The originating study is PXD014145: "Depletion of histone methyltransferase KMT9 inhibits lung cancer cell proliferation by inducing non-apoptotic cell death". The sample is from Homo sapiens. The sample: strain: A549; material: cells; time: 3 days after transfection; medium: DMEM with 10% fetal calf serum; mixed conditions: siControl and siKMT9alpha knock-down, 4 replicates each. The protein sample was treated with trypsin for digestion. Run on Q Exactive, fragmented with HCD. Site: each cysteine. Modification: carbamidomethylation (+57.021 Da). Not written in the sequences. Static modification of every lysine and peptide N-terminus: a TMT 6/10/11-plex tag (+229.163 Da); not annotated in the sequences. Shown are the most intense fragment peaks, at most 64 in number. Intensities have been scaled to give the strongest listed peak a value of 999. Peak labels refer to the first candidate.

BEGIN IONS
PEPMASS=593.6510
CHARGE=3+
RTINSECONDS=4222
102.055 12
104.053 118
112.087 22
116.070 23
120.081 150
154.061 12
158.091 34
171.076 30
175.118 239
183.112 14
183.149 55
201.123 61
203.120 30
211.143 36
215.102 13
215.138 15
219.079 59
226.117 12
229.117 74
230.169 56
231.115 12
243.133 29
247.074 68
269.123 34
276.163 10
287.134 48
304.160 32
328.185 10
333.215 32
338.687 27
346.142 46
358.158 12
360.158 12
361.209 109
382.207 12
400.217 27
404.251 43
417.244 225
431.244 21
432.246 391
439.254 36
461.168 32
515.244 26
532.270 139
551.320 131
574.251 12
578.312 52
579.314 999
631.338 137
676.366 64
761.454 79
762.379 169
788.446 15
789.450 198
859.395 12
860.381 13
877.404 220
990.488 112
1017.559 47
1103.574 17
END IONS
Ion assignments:
175.118,y1 +R
304.160,y2 +E
417.244,y3 +L
532.270,y4 +D
631.338,y5 +V
762.379,y6 +M
877.404,y7 +D
990.488,y8 +L
1103.574,y9 +L
361.209,b1 +M
432.246,b2 +A
579.314,b3 +F
676.366,b4 +P
789.450,b5 +L
1017.559,b7 +LD
158.091,y1-NH3
287.134,y2-NH3
400.217,y3-NH3
515.244,y4-NH3
859.395,y7-H2O
860.381,y7-NH3
333.215,a1
404.251,a2
551.320,a3
761.454,a5
183.149,int. PL-CO
201.123,int. LD-CO
203.120,int. MV-CO
211.143,int. PL
215.102,int. VD
215.138,int. LE-CO
219.079,int. DM-CO
229.117,int. LD
231.115,int. MV
243.133,int. LE
247.074,int. DM
328.185,int. VDL
346.142,int. DMV
358.158,int. DLE
360.158,int. LDM
439.254,int. PLLD
461.168,int. DMVD
102.055,Imm-E
104.053,Imm-M
112.087,Imm-R-NH3
120.081,Imm-F
230.169,tag ion
Suggested sequence: MAFPLLDMVDLER
Conf.: almost certain
Intensity explained: 94%
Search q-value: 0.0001
Protein: Haloacid dehalogenase-like hydrolase domain-containing 5 (HDHD5, Q9BXW7)
Location: 162-174
Species: Homo sapiens
Stretches of unproven order: none